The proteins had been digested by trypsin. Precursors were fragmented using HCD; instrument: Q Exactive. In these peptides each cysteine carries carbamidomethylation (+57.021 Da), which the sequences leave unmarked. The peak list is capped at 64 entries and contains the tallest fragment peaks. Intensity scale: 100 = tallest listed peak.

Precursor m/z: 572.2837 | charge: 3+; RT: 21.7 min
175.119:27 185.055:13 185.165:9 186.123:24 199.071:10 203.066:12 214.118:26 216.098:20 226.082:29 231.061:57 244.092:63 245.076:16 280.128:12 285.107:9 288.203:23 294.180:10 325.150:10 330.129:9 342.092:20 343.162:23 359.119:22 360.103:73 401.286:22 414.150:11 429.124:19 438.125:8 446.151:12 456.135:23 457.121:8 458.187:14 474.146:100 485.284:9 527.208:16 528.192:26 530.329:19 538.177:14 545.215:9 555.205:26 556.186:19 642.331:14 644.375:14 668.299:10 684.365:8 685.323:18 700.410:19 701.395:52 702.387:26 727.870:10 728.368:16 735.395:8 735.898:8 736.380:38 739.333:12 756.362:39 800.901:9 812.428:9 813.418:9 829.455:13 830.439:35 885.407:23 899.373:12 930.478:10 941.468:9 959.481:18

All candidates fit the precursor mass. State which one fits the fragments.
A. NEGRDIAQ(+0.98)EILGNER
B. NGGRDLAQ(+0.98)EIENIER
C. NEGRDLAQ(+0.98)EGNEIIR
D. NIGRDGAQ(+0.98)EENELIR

C

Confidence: 99%
Annotated peaks: 175.119 [y1] | 216.098 [a2] | 226.082 [b2-18] | 244.092 [b2] | 288.203 [y2] | 330.129 [internal-AQ(+0.98)E] | 343.162 [b6^2+] | 401.286 [y3] | 530.329 [y4] | 644.375 [y5] | 668.299 [b6-17] | 684.365 [y6-17] | 685.323 [b6] | 701.395 [y6] | 727.870 [y13-17^2+] | 728.368 [a7] | 736.380 [y13^2+] | 739.333 [b7-17] | 756.362 [b7] | 800.901 [y14^2+] | 812.428 [y7-18] | 813.418 [y7-17] | 830.439 [y7] | 885.407 [b8] | 941.468 [y8-18] | 959.481 [y8]